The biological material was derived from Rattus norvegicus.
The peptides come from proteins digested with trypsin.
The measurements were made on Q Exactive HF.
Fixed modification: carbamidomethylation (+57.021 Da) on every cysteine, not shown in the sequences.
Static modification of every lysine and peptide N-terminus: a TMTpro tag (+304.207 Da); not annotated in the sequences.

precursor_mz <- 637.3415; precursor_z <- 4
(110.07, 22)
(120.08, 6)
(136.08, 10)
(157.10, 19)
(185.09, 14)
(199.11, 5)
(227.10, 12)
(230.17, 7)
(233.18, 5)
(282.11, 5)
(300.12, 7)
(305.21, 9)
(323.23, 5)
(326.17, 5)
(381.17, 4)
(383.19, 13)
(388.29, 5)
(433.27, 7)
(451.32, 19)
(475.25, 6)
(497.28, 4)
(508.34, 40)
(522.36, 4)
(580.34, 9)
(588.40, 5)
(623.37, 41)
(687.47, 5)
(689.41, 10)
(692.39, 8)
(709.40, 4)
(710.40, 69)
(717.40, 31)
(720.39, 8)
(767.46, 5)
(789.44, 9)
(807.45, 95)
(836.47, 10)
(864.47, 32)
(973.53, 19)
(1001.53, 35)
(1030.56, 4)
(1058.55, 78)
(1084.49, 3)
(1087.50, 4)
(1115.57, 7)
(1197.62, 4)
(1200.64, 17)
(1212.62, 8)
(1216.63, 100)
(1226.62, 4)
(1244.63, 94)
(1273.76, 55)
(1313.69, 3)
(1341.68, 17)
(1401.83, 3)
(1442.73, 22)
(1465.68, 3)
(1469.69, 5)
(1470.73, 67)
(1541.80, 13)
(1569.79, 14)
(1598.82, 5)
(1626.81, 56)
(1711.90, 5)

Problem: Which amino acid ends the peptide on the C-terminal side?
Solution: Lysine, K.

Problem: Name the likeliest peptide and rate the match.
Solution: {"QFHFHGWPEVGIPSDGK": "firm"}

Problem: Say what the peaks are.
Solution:
ion	m/z
a7	1216.63
y5	807.45
b7	1244.63
b6	1058.55
y4	710.40
b9	1470.73
b11	1626.81
y3	623.37
y2	508.34
b5	1001.53
b4	864.47
b3	717.40
a9	1442.73
H immonium	110.07
internal VG	157.10
a5	973.53
y1	451.32
b8	1341.68
b10	1569.79
internal PS	185.09
internal PEVG	383.19
a10	1541.80
internal PE	227.10
a4	836.47
a3	689.41
y5-H2O	789.44
intact tag	305.21
b2	580.34
y4-H2O	692.39
internal PSD	300.12
b1	433.27
F immonium	120.08
a11	1598.82
internal PE-CO	199.11
internal PEV	326.17
internal PSD-H2O	282.11
b7-H2O	1226.62
internal HGW	381.17
a6	1030.56
a8	1313.69

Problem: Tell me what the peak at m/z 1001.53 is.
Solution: m/z 1001.53 is labelled b5, which refers to the first 5 residues (QFHFH), charge 1+.

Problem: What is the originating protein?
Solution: Receptor-type tyrosine-protein phosphatase alpha (Ptpra, Q03348), residues 685 to 701.

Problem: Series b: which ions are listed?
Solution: b1, b2, b3, b4, b5, b6, b7, b8, b9, b10 and b11.